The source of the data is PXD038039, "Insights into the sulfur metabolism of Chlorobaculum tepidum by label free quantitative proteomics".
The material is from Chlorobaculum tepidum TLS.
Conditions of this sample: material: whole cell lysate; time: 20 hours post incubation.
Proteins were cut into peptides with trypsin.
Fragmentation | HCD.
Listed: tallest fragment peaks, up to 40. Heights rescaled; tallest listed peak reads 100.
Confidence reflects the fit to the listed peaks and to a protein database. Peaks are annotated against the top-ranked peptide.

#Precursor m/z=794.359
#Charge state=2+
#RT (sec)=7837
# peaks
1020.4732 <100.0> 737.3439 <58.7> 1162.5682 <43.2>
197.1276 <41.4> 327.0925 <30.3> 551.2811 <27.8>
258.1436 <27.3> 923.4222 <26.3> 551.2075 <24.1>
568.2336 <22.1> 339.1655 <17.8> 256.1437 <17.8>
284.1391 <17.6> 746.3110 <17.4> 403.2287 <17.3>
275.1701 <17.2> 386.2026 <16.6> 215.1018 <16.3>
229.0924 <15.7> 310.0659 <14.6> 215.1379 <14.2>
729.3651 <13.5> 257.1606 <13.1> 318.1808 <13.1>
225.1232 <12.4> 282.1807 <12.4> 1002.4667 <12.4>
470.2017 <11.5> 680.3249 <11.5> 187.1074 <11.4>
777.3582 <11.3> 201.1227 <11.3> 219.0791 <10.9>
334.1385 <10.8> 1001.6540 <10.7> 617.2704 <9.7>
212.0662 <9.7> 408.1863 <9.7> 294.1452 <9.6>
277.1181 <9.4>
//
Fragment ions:
275.1701,y2
551.2811,y4
680.3249,y5
737.3439,y6
923.4222,y7
1020.4732,y8
225.1232,b2
339.1655,b3
568.2336,b5
257.1606,y2-H2O
258.1436,y2-NH3
386.2026,y3-H2O
1002.4667,y8-H2O
551.2075,b5-NH3
197.1276,a2
229.0924,internal NN
256.1437,internal PW-CO
277.1181,internal EF
284.1391,internal PW
334.1385,internal GEF
470.2017,internal PWGE
617.2704,internal PWGEF
746.3110,internal PWGEFE
Peptide candidates:
* [Gln->pyro-Glu]-QINNDPWGEFEQK (prob. 99%)
Mods: cyclisation to pyroglutamate on the N-terminus; Calculated mass: 1586.7001 Da; From protein: 30S ribosomal protein S1 (rpsA, Q8KFN4); Residues: 426-438; Species: Chlorobaculum tepidum